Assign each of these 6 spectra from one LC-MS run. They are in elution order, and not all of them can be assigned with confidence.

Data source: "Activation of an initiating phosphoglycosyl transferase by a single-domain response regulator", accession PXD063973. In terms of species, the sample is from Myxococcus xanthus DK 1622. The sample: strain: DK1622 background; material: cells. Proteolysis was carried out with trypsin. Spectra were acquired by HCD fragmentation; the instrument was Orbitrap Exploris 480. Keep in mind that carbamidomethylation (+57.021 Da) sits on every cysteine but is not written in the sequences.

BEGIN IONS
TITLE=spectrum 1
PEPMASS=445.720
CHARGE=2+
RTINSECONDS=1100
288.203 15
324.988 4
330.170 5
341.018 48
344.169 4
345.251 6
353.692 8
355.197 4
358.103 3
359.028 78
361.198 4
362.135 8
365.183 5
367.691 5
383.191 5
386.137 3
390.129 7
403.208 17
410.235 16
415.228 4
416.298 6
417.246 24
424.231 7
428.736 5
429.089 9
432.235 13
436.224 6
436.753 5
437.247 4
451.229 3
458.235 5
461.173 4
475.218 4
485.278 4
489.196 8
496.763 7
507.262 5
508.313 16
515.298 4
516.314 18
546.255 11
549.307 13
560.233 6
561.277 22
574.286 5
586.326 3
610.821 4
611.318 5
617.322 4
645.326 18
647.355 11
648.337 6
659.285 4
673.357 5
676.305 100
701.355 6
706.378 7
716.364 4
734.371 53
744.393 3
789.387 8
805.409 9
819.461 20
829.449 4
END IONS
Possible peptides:
#1 TLDEAWR (0.90)
Formula: C39H59N11O13; Backbone bonds with an ion: 5 of 6; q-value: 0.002; Protein: Polyketide synthase type I (MXAN_4529, Q1D3S6); Organism: Myxococcus xanthus; Precursor neutral mass: 889.425 Da
Ion assignments: 361.198 (y2); 432.235 (y3); 561.277 (y4); 676.305 (y5); 789.387 (y6); 330.170 (b3); 344.169 (y2-17)

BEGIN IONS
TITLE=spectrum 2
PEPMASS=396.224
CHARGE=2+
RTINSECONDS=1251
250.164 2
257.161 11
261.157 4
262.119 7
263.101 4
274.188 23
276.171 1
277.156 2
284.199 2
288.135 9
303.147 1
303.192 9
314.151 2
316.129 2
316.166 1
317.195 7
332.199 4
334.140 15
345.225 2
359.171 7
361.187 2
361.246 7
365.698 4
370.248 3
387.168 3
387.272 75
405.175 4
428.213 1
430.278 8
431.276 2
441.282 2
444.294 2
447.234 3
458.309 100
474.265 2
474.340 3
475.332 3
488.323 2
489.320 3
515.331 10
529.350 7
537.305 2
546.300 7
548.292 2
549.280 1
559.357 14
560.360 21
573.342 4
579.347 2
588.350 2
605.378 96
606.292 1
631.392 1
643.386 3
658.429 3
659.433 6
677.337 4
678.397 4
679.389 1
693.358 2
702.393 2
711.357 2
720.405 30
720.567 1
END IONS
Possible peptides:
#1 ADFAIVR (0.85)
Formula: C36H58N10O10; Backbone bonds with an ion: 5 of 6; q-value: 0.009; Protein: 3-oxoacid CoA-transferase family, subunit A (MXAN_3790, Q1D5V1); Organism: Myxococcus xanthus; Precursor neutral mass: 790.433 Da
Ion assignments: 274.188 (y2); 387.272 (y3); 458.309 (y4); 605.378 (y5); 303.192 (y5^2); 720.405 (y6); 334.140 (b3); 405.175 (b4); 257.161 (y2-17); 370.248 (y3-17); 441.282 (y4-17); 588.350 (y5-17); 702.393 (y6-18); 316.129 (b3-18); 387.168 (b4-18); 263.101 (DF internal); 284.199 (AIV internal); 332.199 (FAI internal)

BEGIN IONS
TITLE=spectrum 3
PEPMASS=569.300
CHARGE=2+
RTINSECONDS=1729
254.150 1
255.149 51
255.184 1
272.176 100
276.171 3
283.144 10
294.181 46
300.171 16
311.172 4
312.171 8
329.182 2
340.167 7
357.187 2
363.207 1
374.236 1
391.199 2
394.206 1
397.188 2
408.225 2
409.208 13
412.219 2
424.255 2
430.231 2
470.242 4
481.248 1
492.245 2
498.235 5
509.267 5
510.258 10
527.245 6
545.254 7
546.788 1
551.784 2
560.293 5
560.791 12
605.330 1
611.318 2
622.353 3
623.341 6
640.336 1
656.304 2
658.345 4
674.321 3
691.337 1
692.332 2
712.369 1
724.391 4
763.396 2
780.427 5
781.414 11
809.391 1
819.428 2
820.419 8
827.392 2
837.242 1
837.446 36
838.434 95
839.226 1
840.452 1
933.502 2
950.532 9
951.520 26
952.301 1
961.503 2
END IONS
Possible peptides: unknown
Precursor neutral mass: 1136.585 Da
Seems to contain ions of: WLGGTLTNFK, charge 2, m/z 568.81; its peaks: 294.181 (y2); 300.171 (b2); 408.225 (y3); 622.353 (y5); 780.427 (y7); 837.446 (y8); 950.532 (y9)

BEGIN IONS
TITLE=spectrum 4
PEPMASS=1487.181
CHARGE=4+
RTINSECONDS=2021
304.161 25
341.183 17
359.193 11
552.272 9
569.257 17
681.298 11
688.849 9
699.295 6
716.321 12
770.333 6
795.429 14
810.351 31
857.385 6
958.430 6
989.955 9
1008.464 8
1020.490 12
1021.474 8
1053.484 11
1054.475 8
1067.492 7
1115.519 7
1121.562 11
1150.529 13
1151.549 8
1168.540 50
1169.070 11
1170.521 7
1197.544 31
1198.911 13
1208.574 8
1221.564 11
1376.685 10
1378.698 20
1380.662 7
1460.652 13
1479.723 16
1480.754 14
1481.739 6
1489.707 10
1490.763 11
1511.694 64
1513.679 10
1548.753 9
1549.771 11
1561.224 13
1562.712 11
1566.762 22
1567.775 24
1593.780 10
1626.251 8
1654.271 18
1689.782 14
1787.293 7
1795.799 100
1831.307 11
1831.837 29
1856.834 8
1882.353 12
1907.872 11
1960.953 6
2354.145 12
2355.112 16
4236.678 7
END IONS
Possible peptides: none found
Precursor neutral mass: 5944.695 Da

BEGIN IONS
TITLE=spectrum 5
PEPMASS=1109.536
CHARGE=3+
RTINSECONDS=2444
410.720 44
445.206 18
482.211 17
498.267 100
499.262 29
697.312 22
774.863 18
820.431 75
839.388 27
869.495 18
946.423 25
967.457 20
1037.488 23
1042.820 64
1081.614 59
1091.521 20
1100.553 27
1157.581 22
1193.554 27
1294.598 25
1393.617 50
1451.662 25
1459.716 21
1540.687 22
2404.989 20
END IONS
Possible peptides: not identified
Precursor neutral mass: 3325.586 Da

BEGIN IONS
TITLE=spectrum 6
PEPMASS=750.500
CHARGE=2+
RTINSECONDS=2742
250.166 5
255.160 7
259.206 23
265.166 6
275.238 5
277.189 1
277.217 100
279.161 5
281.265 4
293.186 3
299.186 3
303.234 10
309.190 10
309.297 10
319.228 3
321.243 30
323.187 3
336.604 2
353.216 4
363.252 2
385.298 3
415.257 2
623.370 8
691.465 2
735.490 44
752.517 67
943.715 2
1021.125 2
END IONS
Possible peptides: unidentified
Precursor neutral mass: 1498.985 Da